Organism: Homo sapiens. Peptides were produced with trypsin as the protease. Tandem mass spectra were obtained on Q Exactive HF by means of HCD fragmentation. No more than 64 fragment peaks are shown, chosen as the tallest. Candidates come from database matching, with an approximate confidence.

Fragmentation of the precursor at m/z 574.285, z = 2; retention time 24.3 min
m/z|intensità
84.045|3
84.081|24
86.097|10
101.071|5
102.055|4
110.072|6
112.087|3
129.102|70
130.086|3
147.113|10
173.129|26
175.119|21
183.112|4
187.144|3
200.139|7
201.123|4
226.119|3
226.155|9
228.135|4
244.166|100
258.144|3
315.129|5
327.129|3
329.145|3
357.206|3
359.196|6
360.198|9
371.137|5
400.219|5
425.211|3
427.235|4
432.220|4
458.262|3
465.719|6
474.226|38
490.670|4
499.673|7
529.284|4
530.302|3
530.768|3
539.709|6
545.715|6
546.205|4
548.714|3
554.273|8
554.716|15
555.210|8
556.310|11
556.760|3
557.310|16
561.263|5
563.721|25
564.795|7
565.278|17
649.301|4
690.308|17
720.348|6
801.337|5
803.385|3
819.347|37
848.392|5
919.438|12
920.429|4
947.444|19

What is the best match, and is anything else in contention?
SLKEEEQER
Assignment confidence: 99%

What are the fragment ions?
175.119 = y1 +R | 432.220 = y3 +QE | 561.263 = y4 +E | 690.308 = y5 +E | 819.347 = y6 +E | 947.444 = y7 +K | 474.226 = y7 2+ | 530.768 = y8 2+ +L | 201.123 = b2 +SL | 458.262 = b4 +KE | 801.337 = y6-H2O | 183.112 = b2-H2O | 173.129 = a2 | 565.278 = parent-H2O 2+ | 84.045 = imm. E-H2O | 84.081 = imm. K-NH3 | 86.097 = imm. L/I | 101.071 = imm. Q | 102.055 = imm. E | 112.087 = imm. R-NH3

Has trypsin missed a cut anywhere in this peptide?
missed=1; after K3.

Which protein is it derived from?
G patch domain-containing protein 11 (GPATCH11, Q8N954), residues 76 to 84.

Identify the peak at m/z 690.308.
m/z: 690.308 | Ion: y5 | Description: the last 5 residues (EEQER), charge 1+